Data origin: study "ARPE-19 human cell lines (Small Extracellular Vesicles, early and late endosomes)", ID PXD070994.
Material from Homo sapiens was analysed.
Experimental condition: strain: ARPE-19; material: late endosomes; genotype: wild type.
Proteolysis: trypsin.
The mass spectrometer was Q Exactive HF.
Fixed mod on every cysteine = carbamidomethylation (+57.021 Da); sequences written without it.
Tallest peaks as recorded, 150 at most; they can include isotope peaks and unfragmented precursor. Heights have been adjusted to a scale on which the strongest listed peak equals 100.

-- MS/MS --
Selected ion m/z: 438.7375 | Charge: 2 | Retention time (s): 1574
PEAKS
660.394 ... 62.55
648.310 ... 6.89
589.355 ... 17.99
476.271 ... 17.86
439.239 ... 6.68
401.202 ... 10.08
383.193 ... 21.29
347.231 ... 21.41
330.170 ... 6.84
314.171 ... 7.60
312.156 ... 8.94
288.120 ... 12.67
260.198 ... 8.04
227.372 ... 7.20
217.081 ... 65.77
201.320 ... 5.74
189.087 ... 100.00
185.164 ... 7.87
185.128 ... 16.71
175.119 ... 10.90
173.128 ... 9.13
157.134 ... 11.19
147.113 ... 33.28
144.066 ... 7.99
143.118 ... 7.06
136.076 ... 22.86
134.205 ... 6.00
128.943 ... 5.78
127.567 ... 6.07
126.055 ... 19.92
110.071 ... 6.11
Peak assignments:
147.113	y1
260.198	y2
347.231	y3
476.271	y4
589.355	y5
660.394	y6
217.081	b2
288.120	b3
401.202	b4
383.193	b4-H2O
189.087	a2
157.134	internal-AL-CO
185.128	internal-AL
314.171	internal-EAL
Best hit: SEALESIK
Chance of being right: 99%
PTMs: none
Chemical formula: C37H65N9O15
Share of listed intensity explained: 73%
Cleavages seen: 6 of 7
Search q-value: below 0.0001
Species: Homo sapiens
Observed mass: 875.460 Da